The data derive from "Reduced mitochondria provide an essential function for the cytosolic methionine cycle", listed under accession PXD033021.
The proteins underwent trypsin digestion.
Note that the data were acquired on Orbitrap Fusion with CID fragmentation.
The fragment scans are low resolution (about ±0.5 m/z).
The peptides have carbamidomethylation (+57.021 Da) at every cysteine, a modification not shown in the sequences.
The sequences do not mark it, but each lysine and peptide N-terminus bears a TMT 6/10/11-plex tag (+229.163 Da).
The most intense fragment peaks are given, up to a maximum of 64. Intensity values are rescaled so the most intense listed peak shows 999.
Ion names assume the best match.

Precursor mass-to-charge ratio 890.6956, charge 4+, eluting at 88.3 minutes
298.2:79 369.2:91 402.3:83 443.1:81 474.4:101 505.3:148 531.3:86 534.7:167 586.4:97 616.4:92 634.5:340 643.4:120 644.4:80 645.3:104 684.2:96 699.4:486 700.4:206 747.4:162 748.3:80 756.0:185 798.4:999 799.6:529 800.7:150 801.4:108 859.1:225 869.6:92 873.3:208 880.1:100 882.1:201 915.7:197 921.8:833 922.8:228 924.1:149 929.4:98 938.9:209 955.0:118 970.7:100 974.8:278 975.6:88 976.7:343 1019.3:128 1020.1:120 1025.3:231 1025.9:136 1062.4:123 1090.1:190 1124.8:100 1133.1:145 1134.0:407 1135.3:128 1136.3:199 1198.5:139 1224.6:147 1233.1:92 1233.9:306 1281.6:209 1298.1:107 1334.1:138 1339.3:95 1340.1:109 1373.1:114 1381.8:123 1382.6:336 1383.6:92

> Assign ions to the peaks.
y2 +EK at 505.3; y3 +E at 634.5; y4 +L at 747.4; y11 2+ at 924.1; y13 2+ +TT at 1025.3; y15 2+ +SE at 1133.1; y17 2+ +AE at 1233.1; y18 2+ +E at 1298.1; y20 2+ +PA at 1381.8; y20 3+ at 921.8; b2 +AT at 402.3; b5 +PAE at 699.4; b6 +V at 798.4; b12 at 1382.6; b20 2+ at 1281.6; b5 isotope at 700.4; y4 isotope at 748.3; b6 isotope at 799.6; b12 isotope at 1383.6

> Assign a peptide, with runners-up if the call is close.
ATPAEVPAEAESETTMDKEDDHLEEK
Confidence: 99%

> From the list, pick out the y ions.
y2, y3, y4, y11, y13, y15, y17, y18 and y20.